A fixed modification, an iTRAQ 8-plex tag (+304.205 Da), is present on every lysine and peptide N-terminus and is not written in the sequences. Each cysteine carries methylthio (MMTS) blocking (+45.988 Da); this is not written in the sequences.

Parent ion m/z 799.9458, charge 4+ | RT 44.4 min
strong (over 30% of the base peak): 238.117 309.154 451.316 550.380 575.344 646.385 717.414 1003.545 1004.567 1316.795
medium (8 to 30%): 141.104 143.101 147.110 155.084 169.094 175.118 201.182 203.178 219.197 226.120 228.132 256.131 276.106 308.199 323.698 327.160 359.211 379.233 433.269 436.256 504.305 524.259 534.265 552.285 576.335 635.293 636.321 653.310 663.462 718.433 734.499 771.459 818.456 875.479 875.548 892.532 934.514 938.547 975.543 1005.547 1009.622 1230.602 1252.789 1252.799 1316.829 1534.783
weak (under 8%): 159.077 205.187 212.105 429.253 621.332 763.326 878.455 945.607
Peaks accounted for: 451.316 [y1], 550.380 [y2], 663.462 [y3], 734.499 [y4], 938.547 [y6], 1316.795 [y10], 771.459 [y13^2], 934.514 [y17^2], 433.269 [b2], 504.305 [b3], 575.344 [b4], 646.385 [b5], 717.414 [b6], 818.456 [b7], 875.479 [b8], 1003.545 [b9], 1252.789 [y10-64], 975.543 [a9], 159.077 [int. TG], 169.094 [int. AP], 379.233 [int. APPL], 436.256 [int. PPLAG]
Possible sequences:
1) GAAAAATGQPGTAPAGTPGAPPLAGM[Oxidation]AIVK: 99%
PTMs: oxidation on M26; Matched intensity: 51%; Bonds covered: 16 of 29; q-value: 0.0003; From protein: Transcription intermediary factor 1-beta (TRIM28, Q13263); Protein positions: 525-554; Protein's organism: Homo sapiens; Order not shown by the fragments: G1-A2, P10-A13, P14-T17, P18-A20, P21-A24, G25-M26

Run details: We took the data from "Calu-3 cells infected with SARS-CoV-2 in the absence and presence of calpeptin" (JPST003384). The sample analysed here came from Homo sapiens. Sample conditions: strain: Calu-3; material: cells. The proteins had been digested by trypsin. The mass spectrometer used for acquisition was TripleTOF 5600.